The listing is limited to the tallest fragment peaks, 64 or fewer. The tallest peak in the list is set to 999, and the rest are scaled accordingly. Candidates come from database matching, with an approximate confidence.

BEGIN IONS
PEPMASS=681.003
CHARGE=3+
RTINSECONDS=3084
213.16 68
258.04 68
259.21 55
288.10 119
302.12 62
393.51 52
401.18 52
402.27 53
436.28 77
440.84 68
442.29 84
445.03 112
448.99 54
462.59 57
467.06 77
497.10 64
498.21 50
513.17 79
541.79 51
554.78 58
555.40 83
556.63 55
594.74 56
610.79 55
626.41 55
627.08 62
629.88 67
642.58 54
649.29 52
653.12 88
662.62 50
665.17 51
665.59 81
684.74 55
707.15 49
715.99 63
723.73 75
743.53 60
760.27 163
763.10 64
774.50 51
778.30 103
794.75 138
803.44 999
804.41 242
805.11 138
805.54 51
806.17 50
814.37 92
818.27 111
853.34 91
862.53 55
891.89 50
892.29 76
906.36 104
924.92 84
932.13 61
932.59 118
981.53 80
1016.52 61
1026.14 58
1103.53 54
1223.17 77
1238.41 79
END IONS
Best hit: EEAEHSLQGQEPGTFILR (confident, 99%)
PTMs: none
Molecular formula: C88H137N25O31
Share of listed intensity explained: 40%
Bond coverage: 7 of 17
Neutral mass: 2039.987 Da
Residues whose order the peaks leave open: A3-G9, P12-G13, T14-F15, L17-R18
Ions assigned: y7 803.44, y7 isotope 804.41, y2 288.10, y8 932.59, b8-H2O 906.36, b7-H2O 778.30, b17-H2O 2+ 924.92, b10 2+ 555.40, b9 981.53, b11 1238.41, a3 302.12, y5 649.29, y3 401.18, b6-H2O 665.17, y16 2+ 891.89

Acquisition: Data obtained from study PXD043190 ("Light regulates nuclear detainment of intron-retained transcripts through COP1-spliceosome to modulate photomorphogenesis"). Sample from Arabidopsis thaliana. Immunoprecipitation of tagged DCS proteins, on-bead Lys-C/trypsin digestion, StageTip cleanup; Easy-nLC 1200 with a 35 cm C18 column, 75 min gradient; Orbitrap Eclipse DDA with HCD fragmentation and ion-trap MS2. Sample details: genotype: DCS5 overexpression (YFP tag); treatment: immunoprecipitation bait DCS5 (YFP tag). Digestion protease: trypsin. Fragmentation by HCD. Expect fragment mass errors of up to 0.5 m/z.